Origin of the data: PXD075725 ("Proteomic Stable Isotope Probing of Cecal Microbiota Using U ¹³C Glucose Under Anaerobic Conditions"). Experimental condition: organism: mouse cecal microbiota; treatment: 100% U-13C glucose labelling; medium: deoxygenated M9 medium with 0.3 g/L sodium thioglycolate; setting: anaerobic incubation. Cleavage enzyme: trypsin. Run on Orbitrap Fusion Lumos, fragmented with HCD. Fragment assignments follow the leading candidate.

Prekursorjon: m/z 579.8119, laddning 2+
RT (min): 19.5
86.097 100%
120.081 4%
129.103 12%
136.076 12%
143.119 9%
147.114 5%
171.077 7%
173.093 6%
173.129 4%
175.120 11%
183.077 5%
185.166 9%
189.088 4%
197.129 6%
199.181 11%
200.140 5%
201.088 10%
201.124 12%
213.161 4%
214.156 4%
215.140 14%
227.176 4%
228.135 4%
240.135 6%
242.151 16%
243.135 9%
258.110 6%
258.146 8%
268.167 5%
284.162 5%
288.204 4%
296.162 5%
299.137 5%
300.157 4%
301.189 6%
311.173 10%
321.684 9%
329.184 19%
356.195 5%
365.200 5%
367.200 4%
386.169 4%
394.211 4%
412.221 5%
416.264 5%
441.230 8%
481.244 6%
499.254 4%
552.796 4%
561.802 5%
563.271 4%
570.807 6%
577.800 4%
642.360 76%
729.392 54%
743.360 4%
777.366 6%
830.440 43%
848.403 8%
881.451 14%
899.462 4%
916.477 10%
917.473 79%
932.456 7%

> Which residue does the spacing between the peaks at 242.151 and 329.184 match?
Observed difference: 87.033. Matching residue: serine (S). Residue mass: 87.032.

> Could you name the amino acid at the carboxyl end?
That is arginine (R).

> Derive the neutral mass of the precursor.
With 1.00728 as the proton mass, (m/z − 1.00728) × 2 = 1157.609 Da.

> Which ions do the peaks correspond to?
y1 +R (175.120), y2 +L (288.204), y3 +Q (416.264), y5 +PE (642.360), y5 2+ (321.684), y6 +S (729.392), y6 2+ (365.200), y7 +T (830.440), y8 +S (917.473), b3 +AGI (242.151), b4 +S (329.184), b8 (743.360), y6-H2O 2+ (356.195), y8-H2O (899.462), b4-H2O (311.173), b5-H2O (412.221), b6-H2O (499.254), a3 (214.156), a4 (301.189), precursor-H2O 2+ (570.807), internal ST-H2O (171.077), internal IS-CO (173.129), internal ST (189.088), internal IS (201.124), internal GIS-H2O (240.135), internal EQ (258.110), internal GIS (258.146), imm. L/I (86.097)

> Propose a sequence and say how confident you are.
AGISTSPEQLR, 0.99